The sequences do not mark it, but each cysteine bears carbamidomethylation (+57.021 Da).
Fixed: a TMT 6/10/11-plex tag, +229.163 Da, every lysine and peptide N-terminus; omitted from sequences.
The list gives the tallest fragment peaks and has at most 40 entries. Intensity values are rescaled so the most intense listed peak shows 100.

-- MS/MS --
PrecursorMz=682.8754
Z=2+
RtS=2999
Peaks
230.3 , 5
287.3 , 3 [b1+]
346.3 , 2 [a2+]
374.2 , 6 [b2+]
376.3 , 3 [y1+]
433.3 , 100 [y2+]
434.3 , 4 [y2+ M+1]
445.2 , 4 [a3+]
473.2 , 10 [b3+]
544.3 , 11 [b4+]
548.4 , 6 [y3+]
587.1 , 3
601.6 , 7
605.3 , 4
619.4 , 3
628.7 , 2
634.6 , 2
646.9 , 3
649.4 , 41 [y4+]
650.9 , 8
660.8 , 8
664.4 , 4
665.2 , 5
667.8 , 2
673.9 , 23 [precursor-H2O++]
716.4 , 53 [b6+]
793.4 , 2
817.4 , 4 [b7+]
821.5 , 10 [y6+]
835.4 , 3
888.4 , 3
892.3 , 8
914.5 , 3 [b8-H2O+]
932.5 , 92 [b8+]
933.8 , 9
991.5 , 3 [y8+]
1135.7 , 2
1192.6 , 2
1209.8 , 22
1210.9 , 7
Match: GSVAGDTN[Deamidated]GK
Certainty: 99%
Precursor mass error: +1.0 ppm
Measured neutral mass: 1363.736 Da

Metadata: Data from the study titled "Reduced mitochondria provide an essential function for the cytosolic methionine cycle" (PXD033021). Sample species: Paratrimastix pyriformis. The sample: material: cells; tmt channels: differential centrifugation subcellular fractions (LOPIT). The peptides result from digestion with trypsin. Instrument: Orbitrap Fusion (fragmentation by CID). Fragment tolerance: 0.5 m/z.